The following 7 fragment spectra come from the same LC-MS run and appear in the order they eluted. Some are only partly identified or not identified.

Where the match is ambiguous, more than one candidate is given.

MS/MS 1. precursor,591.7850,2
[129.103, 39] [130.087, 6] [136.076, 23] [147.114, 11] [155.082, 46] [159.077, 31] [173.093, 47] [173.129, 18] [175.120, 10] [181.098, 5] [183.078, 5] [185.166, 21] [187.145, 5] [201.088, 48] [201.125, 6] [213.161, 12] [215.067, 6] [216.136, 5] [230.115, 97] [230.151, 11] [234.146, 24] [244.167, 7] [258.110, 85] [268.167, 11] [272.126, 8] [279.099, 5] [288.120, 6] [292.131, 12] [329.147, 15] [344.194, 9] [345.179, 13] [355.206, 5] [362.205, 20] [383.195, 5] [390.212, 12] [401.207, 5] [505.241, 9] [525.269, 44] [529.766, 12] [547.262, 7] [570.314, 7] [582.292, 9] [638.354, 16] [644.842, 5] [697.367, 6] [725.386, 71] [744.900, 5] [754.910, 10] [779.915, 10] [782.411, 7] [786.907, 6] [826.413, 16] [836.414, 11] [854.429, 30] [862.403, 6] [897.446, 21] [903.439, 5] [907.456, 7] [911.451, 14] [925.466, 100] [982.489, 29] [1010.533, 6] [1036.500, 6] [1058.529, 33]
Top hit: [+57.0215]-AEAESLYQSK 60%; or AE[+57.0215]AESLYQSK 10%; or something else 30%
Assignments (top candidate):
y8 925.47
a2 230.12
b2 258.11
y6 725.39
int EA 201.09
int EA-28 173.09
y4 525.27
y1-18 129.10
y7 854.43
y2 234.15
Y immonium 136.08
y3 362.21
int SL-28 173.13
y5 638.35
b3 329.15
y3-17 345.18
int YQ 292.13
y7-18 836.41
y1 147.11
y3-18 344.19
y8-18 907.46
int SL 201.13
y9-18 1036.50
int AES 288.12
y1-17 130.09
int EA-18 183.08
int AESL 401.21
y2-18 216.14

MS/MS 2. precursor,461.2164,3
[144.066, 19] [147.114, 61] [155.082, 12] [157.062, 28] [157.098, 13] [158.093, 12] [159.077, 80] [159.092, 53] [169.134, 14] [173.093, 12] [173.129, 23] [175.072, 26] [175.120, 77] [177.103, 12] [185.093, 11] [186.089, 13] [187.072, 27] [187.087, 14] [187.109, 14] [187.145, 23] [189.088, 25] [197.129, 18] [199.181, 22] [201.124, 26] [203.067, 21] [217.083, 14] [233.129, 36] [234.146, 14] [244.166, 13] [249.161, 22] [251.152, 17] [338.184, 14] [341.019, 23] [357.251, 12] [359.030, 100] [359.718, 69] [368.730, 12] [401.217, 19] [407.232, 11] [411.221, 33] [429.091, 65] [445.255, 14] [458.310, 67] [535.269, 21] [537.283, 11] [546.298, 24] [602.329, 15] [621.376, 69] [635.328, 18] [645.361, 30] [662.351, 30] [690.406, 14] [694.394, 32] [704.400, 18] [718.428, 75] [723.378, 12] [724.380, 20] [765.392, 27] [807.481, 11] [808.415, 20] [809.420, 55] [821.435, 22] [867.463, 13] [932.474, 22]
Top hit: DAEAWFNE[+57.0215]KSK 25%; or DAEAWFNEK[+57.0215]SK 25%; or something else 50%
Assignments (top candidate):
a2 159.08
y1 147.11
y6 809.42
W immonium 159.09
y5 662.35
b2 187.07
y2 234.15

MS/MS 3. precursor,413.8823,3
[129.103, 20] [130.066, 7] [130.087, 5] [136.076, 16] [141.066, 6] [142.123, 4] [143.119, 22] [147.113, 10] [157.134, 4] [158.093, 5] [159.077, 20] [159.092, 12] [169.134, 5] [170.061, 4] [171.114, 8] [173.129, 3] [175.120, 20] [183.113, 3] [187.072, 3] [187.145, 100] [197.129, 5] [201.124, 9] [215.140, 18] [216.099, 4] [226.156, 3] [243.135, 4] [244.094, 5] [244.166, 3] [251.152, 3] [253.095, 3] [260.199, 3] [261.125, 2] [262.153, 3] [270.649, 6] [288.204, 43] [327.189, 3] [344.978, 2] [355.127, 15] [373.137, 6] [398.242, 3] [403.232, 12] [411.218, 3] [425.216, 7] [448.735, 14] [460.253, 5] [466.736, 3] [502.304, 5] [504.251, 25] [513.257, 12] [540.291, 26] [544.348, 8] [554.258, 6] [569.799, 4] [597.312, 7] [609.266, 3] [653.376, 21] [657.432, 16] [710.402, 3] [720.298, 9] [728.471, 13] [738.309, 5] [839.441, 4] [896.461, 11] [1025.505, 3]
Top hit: TLEGE[+57.0215]LHDLR 75%; or something else 25%
Assignments:
a2 187.15
y2 288.20
y4 540.29
y8-18^2 504.25
y5 653.38
int EG-28 159.08
y1 175.12
b2 215.14
int EGE[+57.0215]-18 355.13
y7^2 448.74
y8^2 513.26
y3 403.23
y7 896.46
int EGE[+57.0215] 373.14
y4^2 270.65
b2-18 197.13
int GE[+57.0215] 244.09
y1-17 158.09
y6 839.44
int GE[+57.0215]-28 216.10
y9^2 569.80
int LE 243.14
int HD 253.10
int EG 187.07
y5^2 327.19
y8 1025.51
int LH 251.15
y6-18^2 411.22

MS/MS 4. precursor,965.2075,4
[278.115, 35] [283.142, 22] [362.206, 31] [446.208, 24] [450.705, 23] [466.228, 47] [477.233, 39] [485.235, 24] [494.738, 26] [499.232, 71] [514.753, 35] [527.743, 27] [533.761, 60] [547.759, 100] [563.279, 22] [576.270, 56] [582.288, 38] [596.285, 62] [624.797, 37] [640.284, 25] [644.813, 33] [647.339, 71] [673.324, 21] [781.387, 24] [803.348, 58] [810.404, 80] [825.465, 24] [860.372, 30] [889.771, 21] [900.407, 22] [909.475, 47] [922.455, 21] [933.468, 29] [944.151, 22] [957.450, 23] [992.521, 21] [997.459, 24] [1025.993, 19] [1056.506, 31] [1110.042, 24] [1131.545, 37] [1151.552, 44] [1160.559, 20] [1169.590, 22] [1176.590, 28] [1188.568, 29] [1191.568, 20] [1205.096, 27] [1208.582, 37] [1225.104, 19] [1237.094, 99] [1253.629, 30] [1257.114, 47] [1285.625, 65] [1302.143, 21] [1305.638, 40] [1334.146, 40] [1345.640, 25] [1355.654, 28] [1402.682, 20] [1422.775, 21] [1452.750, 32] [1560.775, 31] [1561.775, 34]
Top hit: YGPQYGHPPPPPPPPEYGPH[+57.0215]ADSPVLM[+15.9949]VYGLDQSK 45%; or YGPQYGHPPPPPPPPE[+57.0215]YGPHADSPVLM[+15.9949]VYGLDQSK 15%; or YGPQYGHPPPPPPPPEYGPHAD[+57.0215]SPVLM[+15.9949]VYGLDQSK 10%; or something else 30%
Assignments (top candidate):
b10^2 547.76
y22^2 1237.09
y7 810.40
b9^2 499.23
y6 647.34
y23^2 1285.63
b11^2 596.29
b7 803.35
y8 909.48
y24^2 1334.15
y4 477.23
b15-18 1561.78
b12^2 644.81
y13 1452.75
y9 1056.51
y3 362.21
y23-64^2 1253.63
y21^2 1188.57
y22-64^2 1205.10
b9 997.46
b4 446.21
b15-18^2 781.39
b8^2 450.71
int GPQ 283.14
y10 1169.59
b8 900.41
y24^3 889.77
y24-64^2 1302.14
b11 1191.57

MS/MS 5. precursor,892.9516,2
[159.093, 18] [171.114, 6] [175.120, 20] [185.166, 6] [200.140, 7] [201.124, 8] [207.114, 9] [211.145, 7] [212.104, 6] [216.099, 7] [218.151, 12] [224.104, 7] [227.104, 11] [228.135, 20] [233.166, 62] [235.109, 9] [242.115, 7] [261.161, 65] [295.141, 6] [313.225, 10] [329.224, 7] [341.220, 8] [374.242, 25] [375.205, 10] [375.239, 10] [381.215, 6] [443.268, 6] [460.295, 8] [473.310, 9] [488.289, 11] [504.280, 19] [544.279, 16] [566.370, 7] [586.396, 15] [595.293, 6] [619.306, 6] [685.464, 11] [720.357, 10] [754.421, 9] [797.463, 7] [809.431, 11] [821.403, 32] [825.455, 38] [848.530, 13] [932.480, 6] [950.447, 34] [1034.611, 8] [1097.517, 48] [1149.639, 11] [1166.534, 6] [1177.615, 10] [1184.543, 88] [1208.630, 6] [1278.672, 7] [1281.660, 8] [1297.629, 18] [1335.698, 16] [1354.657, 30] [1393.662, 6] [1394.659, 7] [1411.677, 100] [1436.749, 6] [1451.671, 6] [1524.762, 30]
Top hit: unassigned

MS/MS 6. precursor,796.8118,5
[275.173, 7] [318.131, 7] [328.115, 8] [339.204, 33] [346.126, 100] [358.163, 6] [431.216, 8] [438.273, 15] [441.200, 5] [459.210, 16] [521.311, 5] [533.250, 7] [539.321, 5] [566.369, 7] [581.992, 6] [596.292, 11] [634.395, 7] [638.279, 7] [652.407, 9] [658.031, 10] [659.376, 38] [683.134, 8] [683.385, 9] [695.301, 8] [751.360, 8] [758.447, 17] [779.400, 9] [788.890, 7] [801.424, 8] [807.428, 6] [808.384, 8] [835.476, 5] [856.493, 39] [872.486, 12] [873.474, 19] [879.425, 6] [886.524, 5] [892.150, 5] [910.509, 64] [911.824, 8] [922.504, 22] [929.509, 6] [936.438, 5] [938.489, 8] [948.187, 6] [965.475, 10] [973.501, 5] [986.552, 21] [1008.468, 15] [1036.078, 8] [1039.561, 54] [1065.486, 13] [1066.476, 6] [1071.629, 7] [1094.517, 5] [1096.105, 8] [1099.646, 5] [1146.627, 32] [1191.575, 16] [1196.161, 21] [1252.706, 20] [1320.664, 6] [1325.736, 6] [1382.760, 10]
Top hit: none found

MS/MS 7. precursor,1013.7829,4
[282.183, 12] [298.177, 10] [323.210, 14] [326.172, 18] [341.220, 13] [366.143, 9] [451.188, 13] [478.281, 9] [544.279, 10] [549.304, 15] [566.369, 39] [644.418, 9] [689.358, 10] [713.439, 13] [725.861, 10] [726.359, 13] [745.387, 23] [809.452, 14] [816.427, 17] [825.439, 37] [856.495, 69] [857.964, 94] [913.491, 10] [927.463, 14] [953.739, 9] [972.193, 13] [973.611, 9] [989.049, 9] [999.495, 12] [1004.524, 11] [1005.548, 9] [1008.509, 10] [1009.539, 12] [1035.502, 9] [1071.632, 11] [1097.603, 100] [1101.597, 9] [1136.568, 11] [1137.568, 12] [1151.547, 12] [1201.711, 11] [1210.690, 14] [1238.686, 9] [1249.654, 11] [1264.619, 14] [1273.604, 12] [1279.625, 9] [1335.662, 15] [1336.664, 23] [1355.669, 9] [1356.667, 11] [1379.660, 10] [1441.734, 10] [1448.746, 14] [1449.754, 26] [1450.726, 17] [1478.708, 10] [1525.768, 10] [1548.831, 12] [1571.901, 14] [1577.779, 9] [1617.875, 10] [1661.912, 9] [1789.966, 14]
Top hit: KLHEEEIQELQAQIQEQHVQIDVDVSKPDLTAALR picked at isotope +1 65%; or KLHEEEIQELQAQ[+0.9840]IQEQHVQIDVDVSKPDLTAALR 15%; or KLHEEEIQELQAQIQ[+0.9840]EQHVQIDVDVSKPDLTAALR 5%; or something else 15%
Assignments (top candidate):
y8 856.50
b12 iso1 1449.75
b12 1448.75
b9 iso1 1137.57
b10 1249.65
b9 1136.57
y10 1071.63
b11^2 689.36
b26-17^2 1525.77
y18^2 989.05
y6 644.42

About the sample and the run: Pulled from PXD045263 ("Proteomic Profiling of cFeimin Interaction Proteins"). In terms of species, the sample is from Homo sapiens. Adenoviral overexpression of Flag-cFeimin in HSkMC, 48 h differentiation, anti-DYKDDDK agarose pull-down, Coomassie SDS-PAGE, gel regions 50-75 kDa and 75-150 kDa excised for in-gel digestion and LC-MS/MS on Orbitrap Fusion. The sample: strain: HSkMC; material: skeletal muscle cells; genotype: overexpression of Flag-tagged cFeimin; treatment: adenoviral infection; bait Flag-cFeimin; time: 48 h differentiation; extract: anti-Flag (DYKDDDK) agarose pull-down; fraction: gel region 50-75 kDa. Cleavage enzyme: trypsin. Instrument and fragmentation method: Orbitrap Fusion, HCD.